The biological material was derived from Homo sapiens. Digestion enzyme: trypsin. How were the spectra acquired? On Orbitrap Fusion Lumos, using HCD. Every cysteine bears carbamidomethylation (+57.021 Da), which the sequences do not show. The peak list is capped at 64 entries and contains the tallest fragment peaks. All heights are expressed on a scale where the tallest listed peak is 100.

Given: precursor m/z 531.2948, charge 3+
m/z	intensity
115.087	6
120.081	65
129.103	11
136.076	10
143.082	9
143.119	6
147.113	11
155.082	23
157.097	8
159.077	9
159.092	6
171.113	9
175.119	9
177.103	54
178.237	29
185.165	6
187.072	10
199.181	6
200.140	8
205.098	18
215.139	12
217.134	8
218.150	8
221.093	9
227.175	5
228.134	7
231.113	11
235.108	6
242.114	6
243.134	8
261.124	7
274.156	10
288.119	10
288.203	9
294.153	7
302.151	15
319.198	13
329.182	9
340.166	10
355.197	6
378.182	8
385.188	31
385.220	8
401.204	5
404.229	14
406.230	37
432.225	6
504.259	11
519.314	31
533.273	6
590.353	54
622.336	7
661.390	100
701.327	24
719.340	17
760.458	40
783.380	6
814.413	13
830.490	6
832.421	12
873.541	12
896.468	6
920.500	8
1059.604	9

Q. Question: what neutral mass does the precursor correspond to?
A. The expression (m/z − 1.00728) × 3 evaluates to 1590.863 Da.

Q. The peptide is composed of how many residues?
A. Length: 17 residues.

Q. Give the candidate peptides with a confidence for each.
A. GFGGLTGQ(deam)IVAALSTAK [highly likely]

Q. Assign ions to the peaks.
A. 115.087 int. AA-CO; 120.081 imm(F); 129.103 y1-H2O; 143.082 int. AA; 143.119 int. GL-CO; 147.113 y1; 159.077 int. TG; 171.113 int. GL; 177.103 a2; 187.072 int. GQ(deam); 200.140 y2-H2O; 205.098 b2; 215.139 int. LT; 218.150 y2; 228.134 int. GGL; 243.134 int. Q(deam)I; 288.119 int. TGQ(deam); 319.198 y3; 329.182 int. GGLT; 401.204 int. LTGQ(deam); 404.229 a5; 406.230 y4; 432.225 b5; 519.314 y5; 533.273 b6; 590.353 y6; 661.390 y7; 701.327 b8-H2O; 719.340 b8; 760.458 y8; 814.413 b9-H2O; 832.421 b9; 873.541 y9; 1059.604 y11

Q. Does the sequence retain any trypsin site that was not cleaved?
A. None were missed.

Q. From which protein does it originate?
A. Proteoglycan 4 (PRG4, Q92954), residues 1235 to 1251.